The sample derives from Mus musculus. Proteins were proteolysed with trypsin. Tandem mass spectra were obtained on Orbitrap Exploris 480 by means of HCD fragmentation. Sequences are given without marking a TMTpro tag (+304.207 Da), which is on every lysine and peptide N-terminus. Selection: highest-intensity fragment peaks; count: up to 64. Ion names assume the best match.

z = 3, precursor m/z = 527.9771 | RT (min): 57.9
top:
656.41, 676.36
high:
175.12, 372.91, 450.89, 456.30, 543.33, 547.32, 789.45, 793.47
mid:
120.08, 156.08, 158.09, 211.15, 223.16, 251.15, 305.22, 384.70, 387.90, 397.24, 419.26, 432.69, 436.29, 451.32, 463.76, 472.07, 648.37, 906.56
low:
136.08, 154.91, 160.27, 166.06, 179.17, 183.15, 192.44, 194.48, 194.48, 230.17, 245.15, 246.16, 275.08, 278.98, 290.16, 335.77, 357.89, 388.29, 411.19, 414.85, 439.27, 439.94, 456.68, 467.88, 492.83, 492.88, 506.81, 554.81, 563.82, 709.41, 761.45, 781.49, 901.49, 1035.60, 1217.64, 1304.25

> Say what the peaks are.
175.12 -> y1, 246.16 -> y2, 456.30 -> y4, 543.33 -> y5, 656.41 -> y6, 793.47 -> y7, 397.24 -> y7^2, 906.56 -> y8, 1035.60 -> y9, 419.26 -> b1, 547.32 -> b2, 676.36 -> b3, 789.45 -> b4, 463.76 -> b5^2, 563.82 -> b7^2, 158.09 -> y1-NH3, 439.27 -> y4-NH3, 554.81 -> b7-H2O^2, 648.37 -> a3, 761.45 -> a4, 183.15 -> PI-CO internal, 211.15 -> PI internal, 223.16 -> IH-CO internal, 251.15 -> IH internal, 305.22 -> cleaved tag

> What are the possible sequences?
NQEIHLSPIAR
Probability correct: 0.99

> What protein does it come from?
Receptor-type tyrosine-protein phosphatase R (Ptprr, Q62132), residues 265 to 275.

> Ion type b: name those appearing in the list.
b1, b2, b3, b4, b5 and b7.

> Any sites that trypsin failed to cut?
There are none.